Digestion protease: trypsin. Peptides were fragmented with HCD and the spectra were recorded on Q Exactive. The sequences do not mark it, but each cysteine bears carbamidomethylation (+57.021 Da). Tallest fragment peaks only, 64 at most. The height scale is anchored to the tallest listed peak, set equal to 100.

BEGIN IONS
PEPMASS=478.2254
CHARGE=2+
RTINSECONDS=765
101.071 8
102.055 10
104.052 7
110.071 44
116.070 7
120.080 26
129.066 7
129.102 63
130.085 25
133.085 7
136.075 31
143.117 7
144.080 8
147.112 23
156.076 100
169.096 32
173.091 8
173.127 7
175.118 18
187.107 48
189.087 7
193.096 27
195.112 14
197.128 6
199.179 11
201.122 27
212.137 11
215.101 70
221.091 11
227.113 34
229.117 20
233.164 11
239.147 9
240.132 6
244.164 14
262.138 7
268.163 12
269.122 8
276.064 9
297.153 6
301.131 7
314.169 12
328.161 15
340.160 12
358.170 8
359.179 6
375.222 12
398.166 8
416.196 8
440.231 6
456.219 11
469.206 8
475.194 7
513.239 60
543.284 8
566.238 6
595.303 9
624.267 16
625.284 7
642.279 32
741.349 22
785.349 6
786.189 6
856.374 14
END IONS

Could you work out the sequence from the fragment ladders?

The precursor, m/z 478.2254 with charge state 2+, has neutral mass 954.436 Da.

The y ladder begins at 19.018 (water plus a proton) and is read from the C-terminus:
y1 156.076: +137.058 = H
y2 227.113: +71.037 = A
y3 328.161: +101.048 = T
y? 456.219: +128.058 = a gap that could be Q, or A + G
y? 513.239: +57.020 = G
y? 642.279: +129.040 = E
y? 741.349: +99.070 = V
y? 856.374: +115.025 = D
End of the y ladder to MH+: 99.07 = V

From the N-terminus, the b series, with one proton (1.007) as its origin:
b2 215.101: +214.094 = a gap that could be D + V
b3 314.169: +99.068 = V

These singly charged ions give only part of the sequence: VDVEG<gap 128.058>TAH.

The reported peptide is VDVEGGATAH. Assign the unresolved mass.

GA weighs 128.059, for the gap of 128.058.
Total: 954.441 Da calculated, 954.436 Da from the precursor.

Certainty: 99%
Fragment assignments: 156.076 (y1), 215.101 (b2), 513.239 (y6), 187.107 (a2), 110.071 (Imm-H), 227.113 (y2), 642.279 (y7), 201.122 (internal VE-CO), 741.349 (y8), 229.117 (internal VE), 624.267 (y7-H2O), 328.161 (y3), 856.374 (y9), 314.169 (b3), 456.219 (y5), 102.055 (Imm-E), 173.091 (internal AT), 101.071 (internal GA-CO), 129.066 (internal GA)